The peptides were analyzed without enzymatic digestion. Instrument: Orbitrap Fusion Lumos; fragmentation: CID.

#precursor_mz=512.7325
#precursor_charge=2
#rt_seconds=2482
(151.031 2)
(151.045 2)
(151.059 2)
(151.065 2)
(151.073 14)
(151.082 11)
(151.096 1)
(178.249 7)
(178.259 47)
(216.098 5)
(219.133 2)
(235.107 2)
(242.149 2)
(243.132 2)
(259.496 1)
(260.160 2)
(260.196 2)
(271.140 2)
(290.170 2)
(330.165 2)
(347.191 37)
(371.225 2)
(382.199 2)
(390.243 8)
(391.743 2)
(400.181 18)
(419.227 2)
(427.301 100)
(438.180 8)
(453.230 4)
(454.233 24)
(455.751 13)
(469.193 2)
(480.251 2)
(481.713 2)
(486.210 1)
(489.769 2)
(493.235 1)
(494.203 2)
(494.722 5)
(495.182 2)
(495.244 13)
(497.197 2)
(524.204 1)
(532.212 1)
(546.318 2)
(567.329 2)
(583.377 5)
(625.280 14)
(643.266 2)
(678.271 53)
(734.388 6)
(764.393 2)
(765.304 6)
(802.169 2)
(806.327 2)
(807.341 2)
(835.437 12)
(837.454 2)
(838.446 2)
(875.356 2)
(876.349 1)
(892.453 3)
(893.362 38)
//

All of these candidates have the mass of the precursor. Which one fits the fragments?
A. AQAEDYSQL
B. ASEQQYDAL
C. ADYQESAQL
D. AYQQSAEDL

A.

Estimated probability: 0.99
Marked peaks: b6+ (678.27), b8+ (893.36), y3+ (347.19), b4+ (400.18), y5+ (625.28), b7+ (765.30), y2+ (260.16), b8-H2O+ (875.36), y3-NH3+ (330.17), b3+ (271.14), y2-H2O+ (242.15), y2-NH3+ (243.13), b5-H2O+ (497.20)